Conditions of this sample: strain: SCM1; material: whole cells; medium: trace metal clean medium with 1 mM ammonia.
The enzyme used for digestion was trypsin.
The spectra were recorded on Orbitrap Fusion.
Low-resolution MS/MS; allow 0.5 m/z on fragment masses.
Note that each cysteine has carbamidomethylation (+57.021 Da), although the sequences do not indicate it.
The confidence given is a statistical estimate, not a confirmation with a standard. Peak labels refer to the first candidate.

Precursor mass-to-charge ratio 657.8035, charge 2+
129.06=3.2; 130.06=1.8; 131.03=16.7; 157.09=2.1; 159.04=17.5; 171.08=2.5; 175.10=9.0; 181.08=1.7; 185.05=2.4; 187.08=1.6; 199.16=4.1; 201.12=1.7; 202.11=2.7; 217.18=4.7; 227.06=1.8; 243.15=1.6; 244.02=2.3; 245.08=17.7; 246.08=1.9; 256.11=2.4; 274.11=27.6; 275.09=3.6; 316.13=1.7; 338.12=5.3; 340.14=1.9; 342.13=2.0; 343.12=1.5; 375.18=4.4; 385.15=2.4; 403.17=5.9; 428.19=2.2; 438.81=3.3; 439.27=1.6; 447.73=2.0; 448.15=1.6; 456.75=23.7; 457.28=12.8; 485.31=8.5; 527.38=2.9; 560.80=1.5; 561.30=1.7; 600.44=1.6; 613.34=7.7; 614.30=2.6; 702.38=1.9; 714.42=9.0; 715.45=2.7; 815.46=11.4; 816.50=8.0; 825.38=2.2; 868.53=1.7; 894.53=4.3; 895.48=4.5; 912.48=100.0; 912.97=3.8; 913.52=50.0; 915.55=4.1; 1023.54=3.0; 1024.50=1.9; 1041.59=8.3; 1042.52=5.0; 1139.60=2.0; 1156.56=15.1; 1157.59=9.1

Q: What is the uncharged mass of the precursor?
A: Multiplying (m/z − 1.00728) by 2 gives a neutral mass of 1313.592 Da.

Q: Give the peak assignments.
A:
ion	m/z
y7	912.48
b3	274.11
y7++	456.75
b2	159.04
a2	131.03
y9	1156.56
y6	815.46
y9 isotope	1157.59
y1	175.10
y5	714.42
y3	485.31
y8	1041.59
y4	613.34
b4	403.17
y2	338.12
y8 isotope	1042.52
y7-NH3	895.48
a4	375.18
y7-H2O	894.53
y8-H2O	1023.54
y5 isotope	715.45
b3-H2O	256.11
b4-H2O	385.15
y1-H2O	157.09
y7-H2O++	447.73

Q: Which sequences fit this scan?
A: SADEPTTQFYR, 99%